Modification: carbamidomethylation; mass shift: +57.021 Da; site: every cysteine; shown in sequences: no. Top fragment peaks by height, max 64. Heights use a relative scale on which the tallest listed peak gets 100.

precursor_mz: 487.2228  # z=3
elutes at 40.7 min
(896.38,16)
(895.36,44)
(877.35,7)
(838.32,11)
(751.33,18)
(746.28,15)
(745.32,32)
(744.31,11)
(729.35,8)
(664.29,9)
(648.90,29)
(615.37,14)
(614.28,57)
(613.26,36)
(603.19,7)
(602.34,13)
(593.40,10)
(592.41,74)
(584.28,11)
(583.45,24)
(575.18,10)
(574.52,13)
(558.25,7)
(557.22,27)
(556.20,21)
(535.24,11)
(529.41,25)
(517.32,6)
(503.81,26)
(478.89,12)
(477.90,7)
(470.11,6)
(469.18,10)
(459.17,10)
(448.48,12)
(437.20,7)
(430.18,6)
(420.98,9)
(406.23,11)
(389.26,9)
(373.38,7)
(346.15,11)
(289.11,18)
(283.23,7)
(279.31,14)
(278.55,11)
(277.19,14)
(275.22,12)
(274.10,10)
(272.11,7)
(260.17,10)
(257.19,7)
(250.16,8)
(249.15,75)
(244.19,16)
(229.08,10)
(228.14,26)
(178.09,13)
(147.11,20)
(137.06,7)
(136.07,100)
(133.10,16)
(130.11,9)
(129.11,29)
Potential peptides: {"YLCQGSSEEMKK": 0.99}
Modifications: only the fixed ones
Chemical formula: C60H98N16O22S2
Matched intensity: 44%
Protein: Cullin-7 (Cul7, Q8VE73)
Position in protein: 805-816
Species: Mus musculus
Observed mass: 1458.647 Da
Matched peaks:
  147.11 y1 +K
  275.22 y2 +K
  406.23 y3 +M
  535.24 y4 +E
  664.29 y5 +E
  751.33 y6 +S
  838.32 y7 +S
  895.36 y8 +G
  448.48 y8 2+
  592.41 y10 2+ +CQ
  277.19 b2 +YL
  437.20 b3 +C
  283.23 b4 2+ +Q
  129.11 y1-H2O
  257.19 y2-H2O
  517.32 y4-H2O
  877.35 y8-H2O
  249.15 a2
  389.26 y3-NH3 or y10-H2O 3+
  136.07 imm Y
  896.38 y8 isotope

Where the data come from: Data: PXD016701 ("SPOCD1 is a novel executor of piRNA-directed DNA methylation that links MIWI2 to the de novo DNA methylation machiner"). Source species: Mus musculus. Sample conditions: material: foetal testis; time: embryonic day 16.5; genotype: Spocd1 HA-tagged (Spocd1HA/+); treatment: benzonase; extract: anti-HA immunoprecipitation. Digestion enzyme: trypsin. Tandem mass spectra were obtained on Orbitrap Fusion Lumos by means of HCD fragmentation. Fragment tolerance: 0.5 m/z.